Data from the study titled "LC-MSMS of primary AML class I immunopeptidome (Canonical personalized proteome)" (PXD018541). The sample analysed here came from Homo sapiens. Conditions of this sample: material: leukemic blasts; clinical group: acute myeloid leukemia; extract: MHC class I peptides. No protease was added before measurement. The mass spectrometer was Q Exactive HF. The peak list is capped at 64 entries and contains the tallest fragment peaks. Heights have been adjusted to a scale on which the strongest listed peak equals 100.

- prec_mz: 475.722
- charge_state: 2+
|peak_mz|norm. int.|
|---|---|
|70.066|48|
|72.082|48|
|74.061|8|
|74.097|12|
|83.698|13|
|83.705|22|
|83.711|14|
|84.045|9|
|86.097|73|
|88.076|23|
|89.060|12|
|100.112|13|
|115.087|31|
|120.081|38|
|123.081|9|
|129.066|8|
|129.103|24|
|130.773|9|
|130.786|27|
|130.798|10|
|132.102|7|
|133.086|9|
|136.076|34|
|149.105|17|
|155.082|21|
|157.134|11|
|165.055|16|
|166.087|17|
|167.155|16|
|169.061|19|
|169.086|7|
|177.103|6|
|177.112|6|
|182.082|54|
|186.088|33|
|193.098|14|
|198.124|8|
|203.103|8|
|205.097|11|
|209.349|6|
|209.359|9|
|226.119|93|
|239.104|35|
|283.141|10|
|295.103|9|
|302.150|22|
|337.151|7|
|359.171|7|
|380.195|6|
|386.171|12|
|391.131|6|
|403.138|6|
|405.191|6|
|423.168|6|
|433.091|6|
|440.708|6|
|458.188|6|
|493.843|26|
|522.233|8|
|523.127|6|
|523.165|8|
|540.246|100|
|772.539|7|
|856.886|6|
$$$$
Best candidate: GQPQPGFGY, probability 99%
PTMs: none
Chemical formula: C44H59N11O13
Share of listed intensity explained: 36%
Bonds covered: 6 of 8
Organism: Homo sapiens
Neutral mass: 949.429 Da
Fragment ions: 182.082 y1, 239.104 y2, 386.171 y3, 540.246 y5, 186.088 b2, 283.141 b3, 169.061 b2-NH3, 302.150 internal PGF, 359.171 internal PGFG, 380.195 internal PQPG, 70.066 immonium P, 84.045 immonium Q-NH3, 120.081 immonium F, 136.076 immonium Y